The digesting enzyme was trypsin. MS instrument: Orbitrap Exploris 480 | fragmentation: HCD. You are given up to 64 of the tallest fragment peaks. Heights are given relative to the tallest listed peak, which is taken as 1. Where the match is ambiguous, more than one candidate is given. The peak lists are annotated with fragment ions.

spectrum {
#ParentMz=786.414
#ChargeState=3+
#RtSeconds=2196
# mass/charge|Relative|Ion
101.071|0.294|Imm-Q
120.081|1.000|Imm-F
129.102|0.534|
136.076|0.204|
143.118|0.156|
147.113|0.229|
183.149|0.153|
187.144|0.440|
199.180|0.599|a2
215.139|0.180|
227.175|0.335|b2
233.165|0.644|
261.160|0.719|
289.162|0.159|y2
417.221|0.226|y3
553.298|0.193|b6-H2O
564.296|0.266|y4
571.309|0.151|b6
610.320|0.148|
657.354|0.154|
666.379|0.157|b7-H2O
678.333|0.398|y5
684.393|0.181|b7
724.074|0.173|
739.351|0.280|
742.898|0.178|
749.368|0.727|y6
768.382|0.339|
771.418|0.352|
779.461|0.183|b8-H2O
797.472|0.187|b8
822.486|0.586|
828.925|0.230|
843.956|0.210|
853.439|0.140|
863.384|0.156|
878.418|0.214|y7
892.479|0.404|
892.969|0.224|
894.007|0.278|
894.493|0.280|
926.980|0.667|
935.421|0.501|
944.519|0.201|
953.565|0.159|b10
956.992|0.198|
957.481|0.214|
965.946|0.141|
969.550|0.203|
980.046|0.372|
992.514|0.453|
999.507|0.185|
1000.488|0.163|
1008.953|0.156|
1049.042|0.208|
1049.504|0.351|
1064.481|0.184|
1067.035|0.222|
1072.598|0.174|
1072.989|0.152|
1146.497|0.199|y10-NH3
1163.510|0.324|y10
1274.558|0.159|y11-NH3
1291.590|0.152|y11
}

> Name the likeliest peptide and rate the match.
LLTEGGLLVGIQNNGEANFQNR 0.99

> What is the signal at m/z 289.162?
Ion: y2. m/z: 289.162. Corresponds to the last 2 residues (NR), charge 1+.

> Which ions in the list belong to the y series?
y2, y3, y4, y5, y6, y7, y10 and y11.

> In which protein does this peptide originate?
Amidohydrolase 3 (Celly_0273, F0RH70, Cellulophaga lytica), residues 316 to 337.